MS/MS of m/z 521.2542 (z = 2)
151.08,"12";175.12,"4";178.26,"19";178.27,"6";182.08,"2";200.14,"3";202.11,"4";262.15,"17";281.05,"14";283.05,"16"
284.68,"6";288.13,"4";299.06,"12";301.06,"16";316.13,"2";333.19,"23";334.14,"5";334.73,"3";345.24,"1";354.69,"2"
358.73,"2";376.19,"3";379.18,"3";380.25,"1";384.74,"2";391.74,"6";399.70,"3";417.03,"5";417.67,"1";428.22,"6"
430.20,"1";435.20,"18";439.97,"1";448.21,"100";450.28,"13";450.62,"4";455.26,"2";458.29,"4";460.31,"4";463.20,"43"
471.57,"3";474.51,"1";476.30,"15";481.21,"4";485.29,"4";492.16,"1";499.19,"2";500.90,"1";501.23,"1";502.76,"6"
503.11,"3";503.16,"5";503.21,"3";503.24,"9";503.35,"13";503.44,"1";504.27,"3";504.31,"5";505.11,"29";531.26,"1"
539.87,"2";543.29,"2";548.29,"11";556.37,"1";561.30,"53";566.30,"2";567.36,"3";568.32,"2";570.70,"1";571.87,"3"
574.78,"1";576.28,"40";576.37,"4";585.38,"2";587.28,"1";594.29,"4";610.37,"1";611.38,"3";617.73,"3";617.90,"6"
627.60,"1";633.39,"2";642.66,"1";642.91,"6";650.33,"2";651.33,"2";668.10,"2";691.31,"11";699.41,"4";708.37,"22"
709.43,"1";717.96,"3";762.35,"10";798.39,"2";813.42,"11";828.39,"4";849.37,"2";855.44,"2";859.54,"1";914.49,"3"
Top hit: EGFFLDASR (very high)
Modifications: none
Elemental formula: C47H68N12O15
Theoretical neutral mass: 1040.4927 Da
Bond coverage: 7 of 8
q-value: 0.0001
From protein: FGFR1 oncogene partner 2 (FGFR1OP2, Q9NVK5)
Position in protein: 142-150
Neutral mass: 1040.494 Da
Stretches of unproven order: E1-G2
Peak labels:
448.21 y4
561.30 y5
463.20 b4-H2O
576.28 b5-H2O
333.19 y3
708.37 y6
262.15 y2
691.31 b6-H2O
762.35 b7-H2O
428.22 y7++
334.14 b3
481.21 b4
175.12 y1
594.29 b5
376.19 internal-FLD
849.37 b8-H2O
316.13 b3-H2O
354.69 y6++
543.29 y5-H2O
855.44 y7
566.30 a5
430.20 y4-H2O

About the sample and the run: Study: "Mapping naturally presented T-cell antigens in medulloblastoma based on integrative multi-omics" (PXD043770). This one is from Homo sapiens. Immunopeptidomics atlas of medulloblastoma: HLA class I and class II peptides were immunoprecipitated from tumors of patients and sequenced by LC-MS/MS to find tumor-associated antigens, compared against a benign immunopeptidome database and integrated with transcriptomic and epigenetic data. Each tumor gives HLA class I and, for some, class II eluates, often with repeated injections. Sample conditions: material: brain tumor tissue; clinical group: medulloblastoma; extract: HLA class I immunoprecipitation (W6/32). No digest: the peptides were measured without adding a protease. Fragment spectra were generated by CID and measured on Orbitrap Fusion Lumos.